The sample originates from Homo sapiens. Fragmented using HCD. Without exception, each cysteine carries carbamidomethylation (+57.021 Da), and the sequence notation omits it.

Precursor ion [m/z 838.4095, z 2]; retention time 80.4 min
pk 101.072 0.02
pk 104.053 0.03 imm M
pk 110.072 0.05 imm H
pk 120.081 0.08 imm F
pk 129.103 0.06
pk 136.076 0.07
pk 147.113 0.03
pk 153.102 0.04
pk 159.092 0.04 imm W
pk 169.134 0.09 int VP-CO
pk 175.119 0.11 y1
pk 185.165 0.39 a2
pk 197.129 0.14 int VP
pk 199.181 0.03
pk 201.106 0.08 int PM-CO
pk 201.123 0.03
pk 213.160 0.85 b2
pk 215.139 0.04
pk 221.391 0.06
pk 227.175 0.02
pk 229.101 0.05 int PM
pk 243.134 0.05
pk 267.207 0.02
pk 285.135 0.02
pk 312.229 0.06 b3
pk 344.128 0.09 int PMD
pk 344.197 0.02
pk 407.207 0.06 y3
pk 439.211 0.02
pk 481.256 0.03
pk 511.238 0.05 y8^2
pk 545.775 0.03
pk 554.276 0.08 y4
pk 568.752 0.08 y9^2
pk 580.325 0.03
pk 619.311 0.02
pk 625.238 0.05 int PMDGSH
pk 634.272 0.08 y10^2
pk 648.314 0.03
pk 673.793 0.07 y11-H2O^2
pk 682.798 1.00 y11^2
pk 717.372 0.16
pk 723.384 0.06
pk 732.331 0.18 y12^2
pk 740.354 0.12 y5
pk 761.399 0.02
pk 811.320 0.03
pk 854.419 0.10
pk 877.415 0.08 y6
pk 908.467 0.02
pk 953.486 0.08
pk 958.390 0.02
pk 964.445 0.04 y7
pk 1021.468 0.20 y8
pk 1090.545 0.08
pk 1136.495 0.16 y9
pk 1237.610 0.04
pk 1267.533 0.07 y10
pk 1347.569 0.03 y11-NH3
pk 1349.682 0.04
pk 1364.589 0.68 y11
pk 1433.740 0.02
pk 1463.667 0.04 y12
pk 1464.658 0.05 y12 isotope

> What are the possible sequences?
LVVPMDGSHWFTMR (near certain, 99%)

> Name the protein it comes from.
UDP-glucuronosyltransferase 1A9 (UGT1A9, O60656), residues 29 to 42.

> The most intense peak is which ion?
Assignment for m/z 682.798: y11^2, i.e. the last 11 residues (PMDGSHWFTMR), charge 2+.

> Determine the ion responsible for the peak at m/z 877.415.
The peak at m/z 877.415 comes from y6, that is, the last 6 residues (HWFTMR), charge 1+.

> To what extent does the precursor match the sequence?
The deviation from the calculated m/z of 838.4078 is +2.0 ppm.